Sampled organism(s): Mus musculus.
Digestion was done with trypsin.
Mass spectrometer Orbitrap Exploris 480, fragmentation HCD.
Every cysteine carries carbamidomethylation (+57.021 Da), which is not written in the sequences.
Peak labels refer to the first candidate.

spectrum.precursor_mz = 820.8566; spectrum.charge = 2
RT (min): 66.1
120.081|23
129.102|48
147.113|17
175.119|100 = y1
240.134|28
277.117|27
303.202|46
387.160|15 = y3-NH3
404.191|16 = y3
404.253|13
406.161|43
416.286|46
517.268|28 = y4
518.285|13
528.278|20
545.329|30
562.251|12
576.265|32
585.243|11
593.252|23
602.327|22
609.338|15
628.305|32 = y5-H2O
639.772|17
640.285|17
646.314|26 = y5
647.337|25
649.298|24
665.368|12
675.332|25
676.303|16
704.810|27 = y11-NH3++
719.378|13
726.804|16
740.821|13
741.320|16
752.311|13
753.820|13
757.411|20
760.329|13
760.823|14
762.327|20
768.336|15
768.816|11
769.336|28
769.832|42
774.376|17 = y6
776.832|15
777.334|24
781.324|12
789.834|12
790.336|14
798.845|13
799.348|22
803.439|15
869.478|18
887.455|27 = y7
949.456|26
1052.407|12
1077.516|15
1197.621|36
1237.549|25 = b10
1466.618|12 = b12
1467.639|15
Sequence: TNEKVELQELNDR plus an iron(III) ion in place of three protons (+52.911 Da), site not determined (highly likely)